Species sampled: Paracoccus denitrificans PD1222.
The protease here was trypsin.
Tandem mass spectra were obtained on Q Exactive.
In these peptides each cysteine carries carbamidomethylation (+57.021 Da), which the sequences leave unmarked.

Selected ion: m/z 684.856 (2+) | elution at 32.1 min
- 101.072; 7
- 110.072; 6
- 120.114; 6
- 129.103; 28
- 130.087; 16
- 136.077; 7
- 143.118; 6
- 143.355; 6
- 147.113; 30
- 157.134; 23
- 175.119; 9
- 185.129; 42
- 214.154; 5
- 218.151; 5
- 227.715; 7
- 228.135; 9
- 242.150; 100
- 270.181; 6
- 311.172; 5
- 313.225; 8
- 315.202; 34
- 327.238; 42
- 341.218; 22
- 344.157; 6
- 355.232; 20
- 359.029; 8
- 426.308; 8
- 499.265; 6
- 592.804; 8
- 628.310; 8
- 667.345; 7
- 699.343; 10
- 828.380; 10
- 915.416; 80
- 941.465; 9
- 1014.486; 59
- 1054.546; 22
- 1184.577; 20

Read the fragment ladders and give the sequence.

Precursor at m/z 684.856 and 2+, hence neutral mass 1367.697 Da.

For the y series, read from the C-terminus and start from water plus a proton (19.018):
y1 147.113: +128.095 = K
y2 218.151: +71.038 = A
y(n) 499.265: +281.114 = an open gap
y(n) 628.310: +129.045 = E
y(n) 699.343: +71.033 = A
y(n) 828.380: +129.037 = E
y(n) 915.416: +87.036 = S
y(n) 1014.486: +99.070 = V
y(n) 1184.577: +170.091 = a gap that may be A + V, or G + L/I (this step gives no order)
Mass difference, last y ion to MH+: 184.13 = a gap that may be A + L/I (this step gives no order)

b series from the N-terminal end, starting value H+ (1.007):
b2 185.129: +184.122 = a gap that may be A + L/I (this step gives no order)
b3 242.150: +57.021 = G
b4 355.232: +113.082 = L/I

That gives (184.122 Da)GLVSEAE(281.114 Da)AK; these steps do not settle the rest. Leu and Ile weigh the same, so both are written L.

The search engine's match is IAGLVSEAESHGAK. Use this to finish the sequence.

184.122 Da is IA, whose residues add up to 184.121.
281.114 Da is SHG, whose residues add up to 281.112.
Calculated mass 1367.704 Da; observed 1367.697 Da.

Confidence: 0.90
Assignments: 110.072 (Imm-H), 129.103 (y(1)-H2O), 130.087 (y(1)-NH3), 147.113 (y(1)), 157.134 (a(2)), 185.129 (b(2)), 214.154 (a(3)), 218.151 (y(2)), 242.150 (b(3)), 270.181 (internal GLV), 327.238 (a(4)), 341.218 (internal AGLV), 355.232 (b(4)), 499.265 (y(5)), 592.804 (y(12)²⁺), 628.310 (y(6)), 699.343 (y(7)), 828.380 (y(8)), 915.416 (y(9)), 1014.486 (y(10)), 1184.577 (y(12))